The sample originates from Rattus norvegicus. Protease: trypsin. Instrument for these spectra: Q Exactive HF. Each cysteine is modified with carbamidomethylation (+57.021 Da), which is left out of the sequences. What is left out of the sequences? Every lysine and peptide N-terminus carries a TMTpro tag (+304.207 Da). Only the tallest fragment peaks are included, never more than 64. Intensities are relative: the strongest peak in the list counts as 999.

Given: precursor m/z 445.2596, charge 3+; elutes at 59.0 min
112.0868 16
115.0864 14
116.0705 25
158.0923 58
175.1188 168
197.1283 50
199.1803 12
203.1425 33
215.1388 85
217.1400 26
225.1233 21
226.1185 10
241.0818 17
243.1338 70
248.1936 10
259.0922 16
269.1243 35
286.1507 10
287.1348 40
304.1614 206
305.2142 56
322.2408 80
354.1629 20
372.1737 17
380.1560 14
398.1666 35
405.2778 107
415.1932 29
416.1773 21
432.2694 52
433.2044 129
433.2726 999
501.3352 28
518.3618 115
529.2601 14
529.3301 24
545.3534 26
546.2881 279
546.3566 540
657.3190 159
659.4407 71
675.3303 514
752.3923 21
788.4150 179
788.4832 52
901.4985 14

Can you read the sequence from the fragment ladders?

The uncharged mass of the precursor at m/z 445.2596 (3+) is 1332.757 Da.

y series, read from the C-terminus, starting from water plus a proton (19.018):
y1 175.1188: +156.1010 = R
y2 304.1614: +129.0426 = E
y3 433.2044: +129.0430 = E
y4 546.2881: +113.0837 = L/I
y5 675.3303: +129.0422 = E
y6 788.4150: +113.0847 = L/I
y7 901.4985: +113.0835 = L/I
MH+ minus the last y ion: 432.27 = Q with the terminal +304.21

b ions read from the N-terminal end; the starting point is a proton (1.007):
b1 433.2726: +432.2653 = Q with the terminal +304.21
b2 546.3566: +113.0840 = L/I
b3 659.4407: +113.0841 = L/I
b4 788.4832: +129.0425 = E

Answer: the peptide is QILELEER, with calculated mass 1332.757 Da. The mass differences alone cannot distinguish L from I.

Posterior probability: 99%
Fragment assignments:
imm(R-NH3) 112.0868
y1-NH3 158.0923
y1 175.1188
int LE-CO 215.1388
int LE-H2O 225.1233
int EE-H2O 241.0818
int LE 243.1338
int EE 259.0922
y2-H2O 286.1507
y2-NH3 287.1348
y2 304.1614
intact tag 305.2142
int ELE-H2O 354.1629
int ELE 372.1737
a1 405.2778
y3-H2O 415.1932
y3-NH3 416.1773
y3 433.2044
b1 433.2726
a2 518.3618
y4-NH3 529.2601
b2-NH3 529.3301
y4 546.2881
b2 546.3566
y5-H2O 657.3190
b3 659.4407
y5 675.3303
y6 788.4150
b4 788.4832
y7 901.4985